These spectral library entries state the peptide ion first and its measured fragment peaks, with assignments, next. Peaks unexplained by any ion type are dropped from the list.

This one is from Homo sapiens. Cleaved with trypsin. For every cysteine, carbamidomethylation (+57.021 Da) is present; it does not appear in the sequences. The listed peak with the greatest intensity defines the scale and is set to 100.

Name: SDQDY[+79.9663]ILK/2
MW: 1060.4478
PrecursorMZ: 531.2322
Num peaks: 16
359.065 5 int DY[+79.9663]
373.286 5 y3
430.203 5 y6++
446.157 5 b4
472.147 9 int DY[+79.9663]I
487.123 7 int QDY[+79.9663]
487.718 5 y7++
600.206 6 int QDY[+79.9663]I
616.309 25 y4
671.162 14 b5-H2O
689.184 11 b5
731.338 74 y5
841.373 100 y6-H2O
859.394 25 y6
957.408 5 y7-NH3
974.424 12 y7
Probability correct: 0.99

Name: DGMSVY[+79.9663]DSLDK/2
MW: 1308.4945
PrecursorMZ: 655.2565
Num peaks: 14
304.101 4 b3
373.122 4 b4-H2O
462.257 3 y4
472.190 3 b5-H2O
490.200 6 b5
545.164 6 int SVY[+79.9663]D
569.236 10 y9++
577.281 7 y5
588.733 3 y10-H2O++
820.313 53 y6
919.381 20 y7
988.417 3 y8-H2O
1006.415 100 y8
1309.505 14 prec
Probability correct: 0.99

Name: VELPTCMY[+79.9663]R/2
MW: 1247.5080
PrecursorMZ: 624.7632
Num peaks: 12
405.643 6 y5++
454.162 24 y6++
502.199 5 y7-NH3++
510.704 19 y7++
511.208 22 y7++ iso1
549.189 3 y3
709.217 20 y4
793.244 3 y5-NH3
810.262 18 y5
907.321 100 y6
1020.405 37 y7
1149.446 3 y8
Probability correct: 0.99